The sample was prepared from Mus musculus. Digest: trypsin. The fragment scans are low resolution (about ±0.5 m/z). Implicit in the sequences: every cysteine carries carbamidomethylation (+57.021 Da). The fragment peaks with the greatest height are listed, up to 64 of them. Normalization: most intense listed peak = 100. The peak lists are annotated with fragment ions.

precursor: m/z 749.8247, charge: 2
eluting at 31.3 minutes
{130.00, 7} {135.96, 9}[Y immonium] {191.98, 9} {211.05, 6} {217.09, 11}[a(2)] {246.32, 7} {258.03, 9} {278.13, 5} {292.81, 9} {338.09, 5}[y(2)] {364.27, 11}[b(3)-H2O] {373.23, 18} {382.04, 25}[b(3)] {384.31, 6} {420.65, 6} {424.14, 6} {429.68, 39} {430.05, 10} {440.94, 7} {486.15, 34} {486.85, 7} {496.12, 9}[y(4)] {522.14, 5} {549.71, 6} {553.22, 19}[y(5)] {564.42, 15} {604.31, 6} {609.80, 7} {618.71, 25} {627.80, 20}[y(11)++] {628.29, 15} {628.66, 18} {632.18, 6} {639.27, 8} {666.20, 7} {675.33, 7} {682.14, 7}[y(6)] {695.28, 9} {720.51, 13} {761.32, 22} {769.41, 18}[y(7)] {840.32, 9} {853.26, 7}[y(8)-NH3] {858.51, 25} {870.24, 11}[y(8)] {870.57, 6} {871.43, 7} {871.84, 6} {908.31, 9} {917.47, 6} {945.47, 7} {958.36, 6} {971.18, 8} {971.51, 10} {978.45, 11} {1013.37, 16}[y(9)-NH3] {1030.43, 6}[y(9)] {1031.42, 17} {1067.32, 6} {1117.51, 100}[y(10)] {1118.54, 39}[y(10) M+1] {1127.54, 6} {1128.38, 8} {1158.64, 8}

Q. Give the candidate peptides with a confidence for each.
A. MLHSCTSEGSAYR (prob. 99%)

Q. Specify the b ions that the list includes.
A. b3.

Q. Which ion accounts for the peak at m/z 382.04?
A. m/z 382.04 is labelled b(3), which refers to the first 3 residues (MLH), charge 1+.

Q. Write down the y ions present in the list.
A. y2, y4, y5, y6, y7, y8, y9, y10 and y11.

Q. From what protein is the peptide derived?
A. Hepatocyte growth factor activator serine protease (Hgfac, Q9R098), residues 115 to 127.